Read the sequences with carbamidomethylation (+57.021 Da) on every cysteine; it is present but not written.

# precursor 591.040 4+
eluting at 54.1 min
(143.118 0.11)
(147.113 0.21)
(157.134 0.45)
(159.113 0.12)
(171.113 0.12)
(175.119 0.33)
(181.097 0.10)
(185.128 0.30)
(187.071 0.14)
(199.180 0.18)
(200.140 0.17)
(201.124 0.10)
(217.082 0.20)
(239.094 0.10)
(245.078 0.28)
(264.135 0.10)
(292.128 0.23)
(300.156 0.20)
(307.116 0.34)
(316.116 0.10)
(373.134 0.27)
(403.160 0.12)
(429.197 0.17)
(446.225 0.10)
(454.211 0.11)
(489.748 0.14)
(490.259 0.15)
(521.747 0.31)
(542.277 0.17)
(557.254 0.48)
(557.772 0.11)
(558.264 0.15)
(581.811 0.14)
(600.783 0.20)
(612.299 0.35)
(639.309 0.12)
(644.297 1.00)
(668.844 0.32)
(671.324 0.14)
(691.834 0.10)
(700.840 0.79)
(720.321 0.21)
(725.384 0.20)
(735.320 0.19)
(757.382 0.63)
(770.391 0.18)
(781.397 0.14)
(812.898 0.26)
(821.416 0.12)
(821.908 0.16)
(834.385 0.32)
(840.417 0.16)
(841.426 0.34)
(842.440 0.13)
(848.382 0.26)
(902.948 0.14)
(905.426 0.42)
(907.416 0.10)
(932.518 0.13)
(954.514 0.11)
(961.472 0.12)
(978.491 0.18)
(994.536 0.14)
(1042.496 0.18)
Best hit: LADEQYQLLSSAHAVEM[Oxidation]FHR
Confidence in the match: very high
Elemental formula: C103H157N29O33S
Monoisotopic mass: 2360.1219 Da
Cleavages seen: 14 of 19
Protein: Spectrin alpha chain, erythrocytic 1 (Spta1, P08032)
Protein positions: 1169-1188
Organism: Mus musculus
Order not shown by the fragments: L1-A2, S11-A12, E16-H19
Peak labels:
644.30  y11++
700.84  y12++
757.38  y13++
557.25  b5
157.13  a2
905.43  y7
612.30  y11-CH4SO++
841.43  y7-CH4SO
175.12  y1
668.84  y12-CH4SO++
834.39  y6
521.75  y8++
185.13  b2
245.08  DE internal
373.13  DEQ internal
812.90  y14-NH3++
848.38  b7
292.13  QY internal
720.32  b6
725.38  y13-CH4SO++
300.16  b3
600.78  y10++
217.08  DE-CO internal
735.32  y5
1042.50  y8
770.39  y6-CH4SO
978.49  y8-CH4SO
429.20  b4
671.32  y5-CH4SO
187.07  AD internal
489.75  y8-CH4SO++
902.95  y15++
961.47  b8
821.42  y14++
171.11  AV internal
143.12  AV-CO internal
201.12  LS internal
691.83  y12-H2O++
316.12  ADE internal
264.14  QY-CO internal

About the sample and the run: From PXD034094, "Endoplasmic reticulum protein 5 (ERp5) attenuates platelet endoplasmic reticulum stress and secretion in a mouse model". This sample is of Mus musculus origin. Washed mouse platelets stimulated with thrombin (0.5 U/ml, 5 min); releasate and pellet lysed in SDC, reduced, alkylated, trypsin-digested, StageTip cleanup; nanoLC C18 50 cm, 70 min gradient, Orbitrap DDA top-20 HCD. Conditions of this sample: genotype: wild type; material: platelet releasate; treatment: thrombin 0.5 U/ml; time: 5 min; sex: male. Proteins were digested with trypsin. Recorded with HCD fragmentation (instrument: Q Exactive HF).